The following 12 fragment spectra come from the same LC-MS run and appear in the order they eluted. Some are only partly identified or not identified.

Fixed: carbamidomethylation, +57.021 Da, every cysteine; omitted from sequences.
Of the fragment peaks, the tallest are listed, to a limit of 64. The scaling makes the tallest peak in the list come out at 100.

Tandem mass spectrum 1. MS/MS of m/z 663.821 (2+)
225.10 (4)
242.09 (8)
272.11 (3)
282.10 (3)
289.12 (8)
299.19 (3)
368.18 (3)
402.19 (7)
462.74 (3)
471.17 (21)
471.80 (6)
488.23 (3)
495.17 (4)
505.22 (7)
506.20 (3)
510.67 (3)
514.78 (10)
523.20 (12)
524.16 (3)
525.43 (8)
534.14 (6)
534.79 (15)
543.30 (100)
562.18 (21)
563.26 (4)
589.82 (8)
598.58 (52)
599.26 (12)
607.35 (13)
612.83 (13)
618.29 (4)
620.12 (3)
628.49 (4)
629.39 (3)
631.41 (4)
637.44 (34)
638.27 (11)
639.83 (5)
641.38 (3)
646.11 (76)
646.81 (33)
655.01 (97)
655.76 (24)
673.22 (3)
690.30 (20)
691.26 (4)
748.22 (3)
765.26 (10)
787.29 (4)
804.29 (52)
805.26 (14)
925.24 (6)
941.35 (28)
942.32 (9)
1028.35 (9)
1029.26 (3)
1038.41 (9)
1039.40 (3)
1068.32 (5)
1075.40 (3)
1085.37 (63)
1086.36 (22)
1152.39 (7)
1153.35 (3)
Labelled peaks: 225.10 b(2)-NH3, 242.09 b(2), 272.11 y(2)-NH3, 282.10 b(3)-NH3, 289.12 y(2), 299.19 b(3), 368.18 b(4)-H2O, 402.19 y(3), 471.17 y(7)++, 495.17 a(5), 505.22 b(5)-H2O, 514.78 y(8)++, 523.20 b(5), 524.16 b(5) isotope, 543.30 y(9)++, 562.18 y(4), 563.26 y(4) isotope, 607.35 y(10)++, 620.12 b(6)-NH3, 655.01 parent-H2O++, 655.76 parent-NH3++, 673.22 y(5)-NH3, 690.30 y(5), 691.26 y(5) isotope, 748.22 b(7)-NH3, 765.26 b(7), 787.29 y(6)-NH3, 804.29 y(6), 805.26 y(6) isotope, 925.24 b(8), 941.35 y(7), 942.32 y(7) isotope, 1028.35 y(8), 1029.26 y(8) isotope, 1038.41 b(9), 1039.40 b(9) isotope, 1068.32 y(9)-NH3, 1085.37 y(9), 1086.36 y(9) isotope, 1152.39 b(10), 1153.35 b(10) isotope
Interpretation: LQGSHNQCLNR, very strong
Modified residues: only the fixed ones
Matched intensity: 67%
Cleavages seen: 10 of 10
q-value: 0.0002
Neutral mass: 1325.627 Da

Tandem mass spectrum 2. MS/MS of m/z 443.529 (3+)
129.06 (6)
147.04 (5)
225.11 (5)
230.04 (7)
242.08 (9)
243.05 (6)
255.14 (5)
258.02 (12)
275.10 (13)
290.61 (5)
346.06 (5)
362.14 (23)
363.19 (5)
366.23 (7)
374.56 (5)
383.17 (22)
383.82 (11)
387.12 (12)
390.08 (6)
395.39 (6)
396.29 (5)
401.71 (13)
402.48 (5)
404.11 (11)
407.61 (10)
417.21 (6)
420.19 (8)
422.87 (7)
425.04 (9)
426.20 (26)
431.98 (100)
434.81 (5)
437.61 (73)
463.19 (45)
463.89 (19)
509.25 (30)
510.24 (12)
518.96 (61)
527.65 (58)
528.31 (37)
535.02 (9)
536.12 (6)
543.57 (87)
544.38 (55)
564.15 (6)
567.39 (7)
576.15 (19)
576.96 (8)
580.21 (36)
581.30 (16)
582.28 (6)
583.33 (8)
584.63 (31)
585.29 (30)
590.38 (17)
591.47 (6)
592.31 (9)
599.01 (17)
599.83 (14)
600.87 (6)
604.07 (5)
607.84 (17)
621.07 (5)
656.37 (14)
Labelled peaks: 147.04 y(1), 258.02 b(2)-NH3 or y(2)-NH3, 275.10 y(2), 290.61 y(5)++, 362.14 y(3), 363.19 y(3) isotope, 383.17 y(7)++, 401.71 b(7)-H2O++, 404.11 b(3), 437.61 parent-H2O+++, 463.19 y(8)++, 509.25 y(4), 510.24 y(4) isotope, 527.65 b(9)++ or y(9)++, 564.15 b(4), 580.21 y(5), 581.30 y(5) isotope, 584.63 y(10)++, 604.07 b(5)-NH3, 621.07 b(5)
Interpretation: CNECGKAFSQK, strong; CDQCGKAFSQK, very weak
Modified residues: only the fixed ones
Matched intensity: 37%
Cleavages seen: 9 of 10
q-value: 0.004
Neutral mass: 1327.565 Da

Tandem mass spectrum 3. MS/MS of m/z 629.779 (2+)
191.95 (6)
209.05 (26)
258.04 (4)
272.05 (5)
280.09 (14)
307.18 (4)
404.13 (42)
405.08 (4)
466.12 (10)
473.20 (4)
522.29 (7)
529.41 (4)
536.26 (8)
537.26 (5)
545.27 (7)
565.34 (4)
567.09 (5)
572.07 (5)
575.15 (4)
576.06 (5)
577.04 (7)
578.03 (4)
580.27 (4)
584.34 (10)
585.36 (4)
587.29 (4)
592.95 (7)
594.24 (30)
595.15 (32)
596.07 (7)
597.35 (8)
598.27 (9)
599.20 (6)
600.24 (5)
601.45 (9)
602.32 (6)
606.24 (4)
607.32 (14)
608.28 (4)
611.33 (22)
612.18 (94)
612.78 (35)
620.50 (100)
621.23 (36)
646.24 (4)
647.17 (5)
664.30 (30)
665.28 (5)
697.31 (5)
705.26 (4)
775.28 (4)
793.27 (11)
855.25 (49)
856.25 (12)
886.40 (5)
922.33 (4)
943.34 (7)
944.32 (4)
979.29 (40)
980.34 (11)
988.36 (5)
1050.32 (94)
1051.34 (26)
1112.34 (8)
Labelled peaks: 209.05 b(2), 280.09 b(3), 307.18 y(2), 404.13 y(3), 405.08 y(3) isotope, 466.12 b(5), 567.09 y(4), 594.24 y(10)++, 595.15 b(6), 596.07 b(6) isotope, 620.50 parent-H2O++, 646.24 y(5)-H2O, 647.17 y(5)-NH3, 664.30 y(5), 665.28 y(5) isotope, 775.28 y(6)-H2O, 793.27 y(6), 855.25 b(8), 856.25 b(8) isotope, 922.33 y(7), 979.29 y(8), 980.34 y(8) isotope, 1050.32 y(9), 1051.34 y(9) isotope, 1112.34 b(10)
Interpretation: AHAGEEPYPCK, very strong
Modified residues: only the fixed ones
Matched intensity: 60%
Cleavages seen: 10 of 10
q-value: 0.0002
Neutral mass: 1257.543 Da

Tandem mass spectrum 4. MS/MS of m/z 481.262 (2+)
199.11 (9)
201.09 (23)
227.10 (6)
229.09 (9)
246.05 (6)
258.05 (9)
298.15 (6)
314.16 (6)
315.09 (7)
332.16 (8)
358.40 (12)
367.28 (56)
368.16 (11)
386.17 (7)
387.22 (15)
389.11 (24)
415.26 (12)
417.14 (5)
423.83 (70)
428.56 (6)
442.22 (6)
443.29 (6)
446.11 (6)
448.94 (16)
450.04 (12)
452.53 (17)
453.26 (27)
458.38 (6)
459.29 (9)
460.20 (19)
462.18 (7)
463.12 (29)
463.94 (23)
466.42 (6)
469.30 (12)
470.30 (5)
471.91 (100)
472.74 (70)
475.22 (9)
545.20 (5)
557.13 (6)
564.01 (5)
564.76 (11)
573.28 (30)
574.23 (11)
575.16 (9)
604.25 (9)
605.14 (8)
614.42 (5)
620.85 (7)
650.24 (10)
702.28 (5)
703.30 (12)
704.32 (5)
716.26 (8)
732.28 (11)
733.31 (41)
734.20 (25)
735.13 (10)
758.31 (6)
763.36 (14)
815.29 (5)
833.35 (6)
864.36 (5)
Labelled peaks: none
Interpretation: none found
Neutral mass: 960.509 Da

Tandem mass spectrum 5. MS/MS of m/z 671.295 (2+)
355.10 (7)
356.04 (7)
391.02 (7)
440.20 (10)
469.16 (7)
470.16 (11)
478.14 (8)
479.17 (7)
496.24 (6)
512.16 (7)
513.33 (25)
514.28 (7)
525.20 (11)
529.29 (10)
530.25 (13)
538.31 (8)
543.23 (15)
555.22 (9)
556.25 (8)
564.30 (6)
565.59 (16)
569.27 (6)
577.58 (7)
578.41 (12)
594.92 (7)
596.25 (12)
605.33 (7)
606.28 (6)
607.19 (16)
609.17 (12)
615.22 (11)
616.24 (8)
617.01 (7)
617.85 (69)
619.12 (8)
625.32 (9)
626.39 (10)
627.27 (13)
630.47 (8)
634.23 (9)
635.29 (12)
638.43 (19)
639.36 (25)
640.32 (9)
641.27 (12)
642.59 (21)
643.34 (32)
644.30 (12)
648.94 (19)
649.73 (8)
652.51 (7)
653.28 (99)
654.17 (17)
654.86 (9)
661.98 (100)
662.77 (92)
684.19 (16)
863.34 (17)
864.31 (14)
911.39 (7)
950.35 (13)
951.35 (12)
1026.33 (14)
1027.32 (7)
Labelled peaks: none
Interpretation: unassigned
Neutral mass: 1340.575 Da

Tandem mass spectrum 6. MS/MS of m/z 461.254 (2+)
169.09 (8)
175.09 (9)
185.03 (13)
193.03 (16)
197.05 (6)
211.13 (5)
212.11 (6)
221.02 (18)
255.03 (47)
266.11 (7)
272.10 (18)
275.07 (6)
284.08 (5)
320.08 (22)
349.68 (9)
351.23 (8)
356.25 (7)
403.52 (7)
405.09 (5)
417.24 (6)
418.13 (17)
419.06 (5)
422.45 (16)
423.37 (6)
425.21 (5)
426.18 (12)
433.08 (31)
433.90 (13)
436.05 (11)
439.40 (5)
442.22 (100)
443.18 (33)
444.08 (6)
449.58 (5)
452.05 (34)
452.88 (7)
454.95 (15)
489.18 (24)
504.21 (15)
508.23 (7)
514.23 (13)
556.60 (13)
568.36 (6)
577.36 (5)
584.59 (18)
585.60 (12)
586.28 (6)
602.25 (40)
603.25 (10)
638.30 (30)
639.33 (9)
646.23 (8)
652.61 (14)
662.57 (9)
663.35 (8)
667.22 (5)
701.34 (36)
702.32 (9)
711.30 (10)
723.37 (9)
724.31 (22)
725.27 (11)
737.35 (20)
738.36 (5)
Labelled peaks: none
Interpretation: unidentified
Neutral mass: 920.493 Da

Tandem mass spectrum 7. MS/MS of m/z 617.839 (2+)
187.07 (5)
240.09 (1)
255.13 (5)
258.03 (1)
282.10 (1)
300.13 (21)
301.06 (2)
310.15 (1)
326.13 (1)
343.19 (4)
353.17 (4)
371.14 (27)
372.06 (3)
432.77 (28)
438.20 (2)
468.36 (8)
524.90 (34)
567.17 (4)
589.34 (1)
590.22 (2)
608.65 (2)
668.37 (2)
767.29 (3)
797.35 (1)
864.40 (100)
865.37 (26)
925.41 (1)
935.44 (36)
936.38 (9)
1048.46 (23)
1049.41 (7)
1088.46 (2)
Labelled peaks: 187.07 b(2), 282.10 b(3)-H2O, 300.13 b(3), 310.15 y(2), 343.19 a(4), 353.17 b(4)-H2O, 371.14 b(4), 372.06 b(4) isotope, 432.77 y(7)++, 438.20 y(3), 524.90 y(9)++, 567.17 y(4), 608.65 parent-H2O++, 668.37 b(7), 767.29 y(6), 797.35 b(8), 864.40 y(7), 865.37 y(7) isotope, 925.41 b(9), 935.44 y(8), 936.38 y(8) isotope, 1048.46 y(9), 1049.41 y(9) isotope
Interpretation: SVIAPSLEQYK, very strong
Modified residues: none
Matched intensity: 94%
Cleavages seen: 7 of 10
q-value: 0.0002
Neutral mass: 1233.663 Da

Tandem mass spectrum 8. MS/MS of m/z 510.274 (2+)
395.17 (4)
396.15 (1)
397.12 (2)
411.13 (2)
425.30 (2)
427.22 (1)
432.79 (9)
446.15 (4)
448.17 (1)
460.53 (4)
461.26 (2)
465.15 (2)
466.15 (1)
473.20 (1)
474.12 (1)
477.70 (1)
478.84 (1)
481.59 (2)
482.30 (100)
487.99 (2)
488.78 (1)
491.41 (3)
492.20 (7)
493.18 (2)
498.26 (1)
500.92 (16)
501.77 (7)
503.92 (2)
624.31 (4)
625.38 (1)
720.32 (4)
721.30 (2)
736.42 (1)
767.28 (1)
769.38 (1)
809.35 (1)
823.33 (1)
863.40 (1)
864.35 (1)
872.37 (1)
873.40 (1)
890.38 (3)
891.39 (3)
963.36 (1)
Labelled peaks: none
Interpretation: not identified
Neutral mass: 1018.533 Da

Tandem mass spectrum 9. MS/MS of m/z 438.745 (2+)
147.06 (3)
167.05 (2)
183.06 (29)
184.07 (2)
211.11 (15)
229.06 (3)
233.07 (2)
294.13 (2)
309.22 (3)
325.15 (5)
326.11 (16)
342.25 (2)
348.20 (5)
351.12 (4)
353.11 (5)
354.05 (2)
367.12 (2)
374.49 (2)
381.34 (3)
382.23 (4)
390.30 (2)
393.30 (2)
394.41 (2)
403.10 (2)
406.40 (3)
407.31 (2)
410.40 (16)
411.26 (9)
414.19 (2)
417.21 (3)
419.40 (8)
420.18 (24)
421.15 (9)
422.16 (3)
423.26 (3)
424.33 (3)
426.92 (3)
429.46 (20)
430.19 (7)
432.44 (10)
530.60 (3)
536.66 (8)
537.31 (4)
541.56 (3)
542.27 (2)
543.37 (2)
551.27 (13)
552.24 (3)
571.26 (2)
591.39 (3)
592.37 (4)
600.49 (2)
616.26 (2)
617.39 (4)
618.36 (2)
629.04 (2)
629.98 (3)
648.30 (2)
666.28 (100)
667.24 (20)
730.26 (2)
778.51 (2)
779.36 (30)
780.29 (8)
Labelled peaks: none
Interpretation: no confident match
Neutral mass: 875.475 Da

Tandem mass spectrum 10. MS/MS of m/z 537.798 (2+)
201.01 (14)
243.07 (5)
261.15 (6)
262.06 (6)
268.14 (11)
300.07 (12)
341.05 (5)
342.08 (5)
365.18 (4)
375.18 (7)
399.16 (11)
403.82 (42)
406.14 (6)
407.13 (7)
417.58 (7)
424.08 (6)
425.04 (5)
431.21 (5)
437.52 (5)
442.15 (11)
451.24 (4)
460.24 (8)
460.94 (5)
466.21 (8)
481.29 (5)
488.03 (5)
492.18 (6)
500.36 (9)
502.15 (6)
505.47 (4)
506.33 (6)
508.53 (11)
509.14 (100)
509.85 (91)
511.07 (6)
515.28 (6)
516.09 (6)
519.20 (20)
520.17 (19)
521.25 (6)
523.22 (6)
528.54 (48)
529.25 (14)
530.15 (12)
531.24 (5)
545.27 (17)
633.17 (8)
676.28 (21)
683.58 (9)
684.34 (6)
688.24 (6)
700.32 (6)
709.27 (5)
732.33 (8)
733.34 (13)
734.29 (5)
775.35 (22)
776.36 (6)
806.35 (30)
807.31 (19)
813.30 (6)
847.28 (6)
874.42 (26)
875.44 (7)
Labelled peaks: none
Interpretation: unidentified
Neutral mass: 1073.581 Da

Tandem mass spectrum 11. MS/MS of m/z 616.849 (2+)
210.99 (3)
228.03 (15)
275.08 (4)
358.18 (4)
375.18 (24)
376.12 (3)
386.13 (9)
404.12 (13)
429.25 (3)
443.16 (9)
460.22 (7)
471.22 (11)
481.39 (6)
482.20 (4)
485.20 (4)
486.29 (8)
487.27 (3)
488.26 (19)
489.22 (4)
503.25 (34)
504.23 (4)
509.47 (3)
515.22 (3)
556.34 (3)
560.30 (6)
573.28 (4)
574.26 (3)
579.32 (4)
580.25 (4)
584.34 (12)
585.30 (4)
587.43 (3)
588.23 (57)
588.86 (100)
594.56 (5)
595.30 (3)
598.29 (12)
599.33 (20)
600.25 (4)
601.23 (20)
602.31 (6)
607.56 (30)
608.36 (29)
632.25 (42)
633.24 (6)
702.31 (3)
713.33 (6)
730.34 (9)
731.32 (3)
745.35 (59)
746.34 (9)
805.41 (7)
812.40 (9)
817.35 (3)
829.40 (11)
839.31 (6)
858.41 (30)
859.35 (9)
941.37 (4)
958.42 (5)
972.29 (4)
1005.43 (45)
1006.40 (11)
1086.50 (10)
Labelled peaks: 210.99 b(2)-NH3, 228.03 b(2), 358.18 y(3)-NH3, 375.18 y(3), 376.12 y(3) isotope, 460.22 a(4), 471.22 b(4)-NH3, 485.20 y(4)-H2O, 486.29 y(4)-NH3, 487.27 y(4)-NH3 isotope, 488.26 b(4), 489.22 b(4) isotope, 503.25 y(4), 504.23 y(4) isotope, 573.28 a(5), 601.23 b(5), 602.31 b(5) isotope, 607.56 parent-H2O++, 632.25 y(5), 633.24 y(5) isotope, 702.31 a(6), 713.33 b(6)-NH3, 730.34 b(6), 731.32 b(6) isotope, 745.35 y(6), 746.34 y(6) isotope, 858.41 b(7), 859.35 b(7) isotope, 1005.43 y(8), 1006.40 y(8) isotope, 1086.50 b(9)
Interpretation: VKMEIEKDLK, strong
Modified residues: none
Matched intensity: 55%
Cleavages seen: 6 of 9
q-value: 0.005
Neutral mass: 1231.683 Da

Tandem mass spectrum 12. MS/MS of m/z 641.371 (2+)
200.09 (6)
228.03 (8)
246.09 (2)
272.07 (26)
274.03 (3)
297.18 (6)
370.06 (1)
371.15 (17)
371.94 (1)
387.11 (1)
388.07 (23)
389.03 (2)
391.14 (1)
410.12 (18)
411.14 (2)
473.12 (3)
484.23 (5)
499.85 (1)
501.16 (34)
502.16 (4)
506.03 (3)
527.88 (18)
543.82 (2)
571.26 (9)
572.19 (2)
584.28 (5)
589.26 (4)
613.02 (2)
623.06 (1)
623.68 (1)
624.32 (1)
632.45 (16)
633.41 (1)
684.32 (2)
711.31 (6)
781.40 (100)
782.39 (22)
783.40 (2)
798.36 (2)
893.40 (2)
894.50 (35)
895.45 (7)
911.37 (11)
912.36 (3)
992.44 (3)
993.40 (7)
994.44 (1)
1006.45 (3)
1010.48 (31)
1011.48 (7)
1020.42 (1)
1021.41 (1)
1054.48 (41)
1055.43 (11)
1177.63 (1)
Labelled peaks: 200.09 a(2), 228.03 b(2), 272.07 y(2), 370.06 b(3)-H2O, 371.15 y(3), 388.07 b(3), 389.03 b(3) isotope, 473.12 a(4), 501.16 b(4), 502.16 b(4) isotope, 527.88 y(9)++, 571.26 y(5), 572.19 y(5) isotope, 584.28 y(10)++, 632.45 parent-H2O++, 711.31 b(6), 781.40 y(7), 782.39 y(7) isotope, 798.36 b(7), 893.40 b(8)-H2O, 894.50 y(8), 895.45 y(8) isotope, 911.37 b(8), 912.36 b(8) isotope, 992.44 b(9)-H2O, 993.40 b(9)-NH3, 994.44 b(9)-NH3 isotope, 1010.48 b(9), 1011.48 b(9) isotope, 1054.48 y(9), 1055.43 y(9) isotope
Interpretation: NLCLPISLVPR, very strong
Modified residues: only the fixed ones
Matched intensity: 88%
Cleavages seen: 8 of 10
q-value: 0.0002
Neutral mass: 1280.727 Da

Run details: Sample conditions: run type: standard; material: synthetic tryptic peptide pool. The peptide ions were fragmented by CID; the mass spectrometer was Orbitrap Fusion ETD. Expect fragment mass errors of up to 0.5 m/z. Origin: chemical peptide synthesis.